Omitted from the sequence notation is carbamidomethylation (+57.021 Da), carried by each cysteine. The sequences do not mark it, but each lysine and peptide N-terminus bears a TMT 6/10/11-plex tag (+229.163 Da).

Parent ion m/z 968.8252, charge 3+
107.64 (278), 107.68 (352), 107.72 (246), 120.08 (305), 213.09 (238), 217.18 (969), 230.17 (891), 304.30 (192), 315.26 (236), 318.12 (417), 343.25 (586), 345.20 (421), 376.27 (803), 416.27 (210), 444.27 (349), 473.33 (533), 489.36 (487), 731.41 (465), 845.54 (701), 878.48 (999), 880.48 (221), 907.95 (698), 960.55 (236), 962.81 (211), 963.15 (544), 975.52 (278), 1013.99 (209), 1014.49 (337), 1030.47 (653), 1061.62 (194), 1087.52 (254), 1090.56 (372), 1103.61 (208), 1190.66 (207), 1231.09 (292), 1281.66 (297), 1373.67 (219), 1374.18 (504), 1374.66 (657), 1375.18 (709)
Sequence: not identified
Observed mass: 2903.454 Da

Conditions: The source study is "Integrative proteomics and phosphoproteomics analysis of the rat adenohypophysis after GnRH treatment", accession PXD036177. The sample originates from Rattus norvegicus. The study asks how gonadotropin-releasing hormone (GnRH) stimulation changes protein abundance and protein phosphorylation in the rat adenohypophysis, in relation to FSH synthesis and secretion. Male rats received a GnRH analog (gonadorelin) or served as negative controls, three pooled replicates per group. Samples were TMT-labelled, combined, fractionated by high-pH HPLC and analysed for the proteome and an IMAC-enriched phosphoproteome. Experimental condition: material: adenohypophysis; multiplexed conditions: negative control and GnRH (gonadorelin) treated. The protease used was trypsin. Acquisition: HCD on Q Exactive HF.